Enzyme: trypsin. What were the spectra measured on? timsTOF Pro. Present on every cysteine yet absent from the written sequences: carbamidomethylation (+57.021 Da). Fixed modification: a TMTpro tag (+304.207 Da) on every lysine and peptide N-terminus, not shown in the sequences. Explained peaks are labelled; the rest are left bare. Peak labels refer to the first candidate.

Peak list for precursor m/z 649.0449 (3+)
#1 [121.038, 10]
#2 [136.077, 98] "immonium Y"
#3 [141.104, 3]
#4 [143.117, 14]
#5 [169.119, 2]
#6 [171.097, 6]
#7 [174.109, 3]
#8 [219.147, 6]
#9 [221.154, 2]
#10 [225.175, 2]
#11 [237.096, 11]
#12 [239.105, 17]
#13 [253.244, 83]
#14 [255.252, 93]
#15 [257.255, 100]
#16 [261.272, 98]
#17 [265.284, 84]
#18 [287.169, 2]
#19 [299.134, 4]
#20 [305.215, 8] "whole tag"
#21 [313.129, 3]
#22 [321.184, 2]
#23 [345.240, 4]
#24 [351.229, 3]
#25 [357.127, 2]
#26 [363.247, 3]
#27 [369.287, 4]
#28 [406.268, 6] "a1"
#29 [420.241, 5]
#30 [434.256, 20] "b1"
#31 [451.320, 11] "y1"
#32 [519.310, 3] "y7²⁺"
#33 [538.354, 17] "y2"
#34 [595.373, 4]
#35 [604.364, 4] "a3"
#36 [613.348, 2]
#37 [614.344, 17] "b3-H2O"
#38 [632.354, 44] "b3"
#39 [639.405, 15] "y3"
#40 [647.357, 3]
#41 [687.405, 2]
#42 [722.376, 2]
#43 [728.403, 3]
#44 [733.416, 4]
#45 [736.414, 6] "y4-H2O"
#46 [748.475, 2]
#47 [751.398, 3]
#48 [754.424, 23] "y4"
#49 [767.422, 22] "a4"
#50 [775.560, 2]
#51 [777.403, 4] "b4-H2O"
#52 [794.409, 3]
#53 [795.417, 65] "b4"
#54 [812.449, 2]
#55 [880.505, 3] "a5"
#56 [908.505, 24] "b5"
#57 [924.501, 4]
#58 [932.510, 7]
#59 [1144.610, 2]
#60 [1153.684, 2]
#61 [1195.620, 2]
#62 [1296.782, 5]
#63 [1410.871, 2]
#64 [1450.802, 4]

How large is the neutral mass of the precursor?
1944.113 Da, found by subtracting 1.00728 from the m/z and multiplying the difference by 3.

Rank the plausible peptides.
EPTYLLGIDTSK
Confidence: confident